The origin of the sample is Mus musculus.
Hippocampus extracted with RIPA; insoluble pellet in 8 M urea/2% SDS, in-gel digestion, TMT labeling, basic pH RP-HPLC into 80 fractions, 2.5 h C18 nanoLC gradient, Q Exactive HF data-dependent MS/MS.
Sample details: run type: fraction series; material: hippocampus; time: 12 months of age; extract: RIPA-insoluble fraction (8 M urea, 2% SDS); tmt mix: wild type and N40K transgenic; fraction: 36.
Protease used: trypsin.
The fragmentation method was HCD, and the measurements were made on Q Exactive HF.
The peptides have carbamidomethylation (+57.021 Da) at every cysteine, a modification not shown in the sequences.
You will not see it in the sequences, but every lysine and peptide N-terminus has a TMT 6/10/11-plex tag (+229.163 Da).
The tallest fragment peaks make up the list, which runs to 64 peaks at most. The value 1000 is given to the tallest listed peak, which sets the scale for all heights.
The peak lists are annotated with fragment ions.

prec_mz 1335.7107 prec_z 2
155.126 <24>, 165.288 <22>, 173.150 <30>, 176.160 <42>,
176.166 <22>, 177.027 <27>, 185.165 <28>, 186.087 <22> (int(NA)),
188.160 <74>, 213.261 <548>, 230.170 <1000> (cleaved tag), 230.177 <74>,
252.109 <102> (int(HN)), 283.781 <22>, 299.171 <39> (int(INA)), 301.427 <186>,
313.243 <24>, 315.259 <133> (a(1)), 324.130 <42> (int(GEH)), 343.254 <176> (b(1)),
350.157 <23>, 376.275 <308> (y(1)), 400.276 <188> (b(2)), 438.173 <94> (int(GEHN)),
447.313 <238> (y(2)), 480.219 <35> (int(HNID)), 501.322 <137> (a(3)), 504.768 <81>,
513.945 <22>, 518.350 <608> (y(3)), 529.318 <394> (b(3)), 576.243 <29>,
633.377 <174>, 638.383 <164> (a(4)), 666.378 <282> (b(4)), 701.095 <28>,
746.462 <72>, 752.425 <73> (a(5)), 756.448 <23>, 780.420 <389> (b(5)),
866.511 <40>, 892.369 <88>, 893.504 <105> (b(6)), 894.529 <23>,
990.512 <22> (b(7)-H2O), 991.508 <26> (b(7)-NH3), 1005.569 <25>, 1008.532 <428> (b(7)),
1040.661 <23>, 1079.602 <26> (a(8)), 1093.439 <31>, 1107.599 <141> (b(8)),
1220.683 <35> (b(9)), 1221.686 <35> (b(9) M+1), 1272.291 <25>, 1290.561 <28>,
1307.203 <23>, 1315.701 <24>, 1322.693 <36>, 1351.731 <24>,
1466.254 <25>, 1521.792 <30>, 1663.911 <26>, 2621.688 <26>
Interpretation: LGEHNIDVLEGNEQFINAAK with an M+1 precursor [90%]
Monoisotopic mass: 2668.4226 Da; Matched intensity: 72%; Stretches of unproven order: E10-N17